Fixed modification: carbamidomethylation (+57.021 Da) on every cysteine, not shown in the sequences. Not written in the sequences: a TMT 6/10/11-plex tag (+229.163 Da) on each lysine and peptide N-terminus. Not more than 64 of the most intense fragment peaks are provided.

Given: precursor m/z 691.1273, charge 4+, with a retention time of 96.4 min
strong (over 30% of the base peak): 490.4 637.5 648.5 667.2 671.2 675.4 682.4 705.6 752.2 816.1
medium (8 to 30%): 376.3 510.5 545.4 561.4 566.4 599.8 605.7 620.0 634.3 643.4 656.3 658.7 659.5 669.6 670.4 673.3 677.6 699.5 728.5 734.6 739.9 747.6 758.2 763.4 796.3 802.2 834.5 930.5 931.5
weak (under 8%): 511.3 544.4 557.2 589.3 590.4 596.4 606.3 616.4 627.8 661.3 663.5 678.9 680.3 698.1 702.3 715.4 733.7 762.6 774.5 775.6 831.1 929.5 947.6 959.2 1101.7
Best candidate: TVDLGLTGN[Deamidated]HGVVHPSLADSANK (confidence 0.90)
Modified residues: deamidation on N9
Chemical formula: C114[13C]8H199N31[15N]2O39
Monoisotopic mass: 2760.4812 Da
Error: -0.4 ppm
Cleavages seen: 14 of 22
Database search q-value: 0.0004
Species: Homo sapiens
Measured neutral mass: 2760.480 Da
Stretches of unproven order: T1-D3, L4-G5, L6-N9, G11-V12, P15-S16
Matched peaks:
y(1): 376.3
y(2): 490.4
b(3): 545.4
y(3): 561.4
y(9)^2: 566.4
b(10)^2: 620.0
b(17)^3: 643.4
y(4) or b(11)^2: 648.5
b(18)^3: 667.2
b(12)^2: 698.1
b(19)^3: 705.6
b(5): 715.4
y(20)^3: 739.9
b(13)^2: 747.6
b(21)^3: 758.2
y(13)^2: 762.6
y(5): 763.4
b(22)^3: 796.3
b(14)^2: 816.1
y(14)^2: 831.1
y(6): 834.5
y(7): 947.6
b(9): 1101.7

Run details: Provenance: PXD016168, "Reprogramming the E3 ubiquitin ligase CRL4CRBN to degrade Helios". Species sampled: Homo sapiens. Experimental condition: run type: fraction series; strain: Jurkat; material: cells; health: T-cell acute lymphoblastic leukemia cell line; time: 4 hours; tmt channels: vehicle (DMSO) x3, ALV1 1 µM, ALV2 1 µM; fraction: 22. Proteolysis: trypsin. Instrument and fragmentation method: Orbitrap Fusion Lumos, CID. MS2 resolution: low (0.5 m/z tolerance).